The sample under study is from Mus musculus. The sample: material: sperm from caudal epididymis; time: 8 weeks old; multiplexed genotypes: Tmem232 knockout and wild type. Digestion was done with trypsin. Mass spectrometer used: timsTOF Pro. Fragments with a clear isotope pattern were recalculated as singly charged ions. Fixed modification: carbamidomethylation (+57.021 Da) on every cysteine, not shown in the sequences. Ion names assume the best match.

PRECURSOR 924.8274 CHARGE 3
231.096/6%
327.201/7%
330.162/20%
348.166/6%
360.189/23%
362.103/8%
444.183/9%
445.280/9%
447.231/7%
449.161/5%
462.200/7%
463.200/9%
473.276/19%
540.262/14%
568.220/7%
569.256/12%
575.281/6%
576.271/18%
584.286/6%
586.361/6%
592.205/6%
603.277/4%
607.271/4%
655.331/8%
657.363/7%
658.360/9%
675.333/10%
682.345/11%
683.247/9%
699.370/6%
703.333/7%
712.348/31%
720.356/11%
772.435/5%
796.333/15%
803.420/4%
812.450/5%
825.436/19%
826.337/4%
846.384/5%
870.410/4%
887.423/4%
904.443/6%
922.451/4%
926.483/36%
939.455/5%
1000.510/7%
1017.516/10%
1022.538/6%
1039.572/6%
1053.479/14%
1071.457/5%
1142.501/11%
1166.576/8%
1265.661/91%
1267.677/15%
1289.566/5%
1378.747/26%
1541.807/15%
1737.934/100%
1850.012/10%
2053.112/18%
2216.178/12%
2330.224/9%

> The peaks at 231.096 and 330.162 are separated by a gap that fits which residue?
Between the peaks lies a gap of 99.066, matching valine (V), for which the residue mass is 99.068.

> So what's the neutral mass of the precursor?
Applying (m/z − 1.00728) × 3 yields 2771.460 Da.

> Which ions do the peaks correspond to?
{"447.231": "y4+", "584.286": "y5+", "655.331": "y6+", "712.348": "y7+", "825.436": "y8+", "926.483": "y9+", "1039.572": "y10+", "1265.661": "y12+", "1378.747": "y13+", "1541.807": "y14+", "1737.934": "y16+", "2053.112": "y19+", "2216.178": "y20+", "2330.224": "y21+", "231.096": "b2+", "330.162": "b3+", "720.356": "b6+", "922.451": "b8+", "348.166": "y7-NH3++", "1022.538": "y10-NH3+", "540.262": "b5-NH3+", "703.333": "b6-NH3+", "904.443": "b8-H2O+", "1017.516": "b9-H2O+", "327.201": "int VLN", "473.276": "int IPVY", "699.370": "int PVYLPE"}

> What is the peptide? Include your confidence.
{"TEVLNYTTIPVYLPEITIGAHQGSR": "99%"}